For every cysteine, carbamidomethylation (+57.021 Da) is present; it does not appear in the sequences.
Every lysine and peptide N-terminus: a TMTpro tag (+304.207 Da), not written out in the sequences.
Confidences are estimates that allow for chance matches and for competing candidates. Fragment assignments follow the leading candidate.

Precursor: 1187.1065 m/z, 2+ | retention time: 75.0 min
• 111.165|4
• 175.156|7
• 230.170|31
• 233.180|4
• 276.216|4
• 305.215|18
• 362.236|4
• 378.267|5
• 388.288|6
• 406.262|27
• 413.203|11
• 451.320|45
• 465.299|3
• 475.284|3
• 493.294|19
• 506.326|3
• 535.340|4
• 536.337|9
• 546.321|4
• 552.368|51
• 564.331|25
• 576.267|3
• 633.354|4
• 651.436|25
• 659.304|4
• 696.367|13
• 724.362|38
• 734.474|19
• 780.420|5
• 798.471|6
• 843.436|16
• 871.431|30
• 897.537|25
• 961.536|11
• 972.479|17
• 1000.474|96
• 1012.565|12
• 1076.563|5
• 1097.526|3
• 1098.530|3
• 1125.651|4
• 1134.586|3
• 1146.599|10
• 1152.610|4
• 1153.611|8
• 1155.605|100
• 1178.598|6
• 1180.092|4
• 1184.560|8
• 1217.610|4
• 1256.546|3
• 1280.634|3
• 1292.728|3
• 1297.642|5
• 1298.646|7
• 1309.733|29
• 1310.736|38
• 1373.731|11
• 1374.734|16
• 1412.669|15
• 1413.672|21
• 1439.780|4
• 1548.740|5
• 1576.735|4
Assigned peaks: 451.320 y1 +K | 552.368 y2 +T | 651.436 y3 +V | 798.471 y4 +M(ox) | 961.536 y5 +Y | 1076.563 y6 +D | 1373.731 y9 +PSL | 406.262 b1 +T | 493.294 b2 +S | 564.331 b3 +A | 724.362 b4 +C | 871.431 b5 +F | 1000.474 b6 +E | 1097.526 b7 +P | 1184.560 b8 +S | 1297.642 b9 +L | 1412.669 b10 +D | 535.340 y2-NH3 | 734.474 y4-CH4SO | 897.537 y5-CH4SO | 1012.565 y6-CH4SO | 1125.651 y7-CH4SO | 1309.733 y9-CH4SO | 475.284 b2-H2O | 546.321 b3-H2O | 378.267 a1 | 465.299 a2 | 536.337 a3 | 696.367 a4 | 843.436 a5 | 972.479 a6 | 1178.598 p-NH3++ | 413.203 int PSLD | 576.267 int PSLDY | 305.215 whole tag | 1098.530 b7 M+1 | 1298.646 b9 M+1 | 1310.736 y9-CH4SO M+1 | 1374.734 y9 M+1 | 1413.672 b10 M+1
Interpretation: TSACFEPSLDYM(ox)VTK
ID confidence: 99%
Modified residues: oxidation on M12
Molecular formula: C92[13C]14H167N19[15N]4O33S2
Bonds covered: 14 of 14
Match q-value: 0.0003
Protein match: Carbamoyl-phosphate synthase [ammonia], mitochondrial (Cps1, Q8C196)
Protein's organism: Mus musculus

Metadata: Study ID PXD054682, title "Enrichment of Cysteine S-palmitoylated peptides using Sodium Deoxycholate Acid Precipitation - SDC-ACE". The study covers Acyrthosiphon pisum and Mus musculus. Recorded for this sample: material: tissue membrane protein fraction (pooled TMT mix of six tissues); tmt channels: kidney, heart, brain, liver, brown adipose tissue, white adipose tissue (2 replicates each), tissue mixture; extract: SDC-ACE enriched de-palmitoylated peptides; method: TMTpro labelling, high pH RP fractionation, Orbitrap Exploris 480, HCD; fraction: high pH fraction 05. Proteins were subjected to digestion with trypsin. Frag. method: HCD.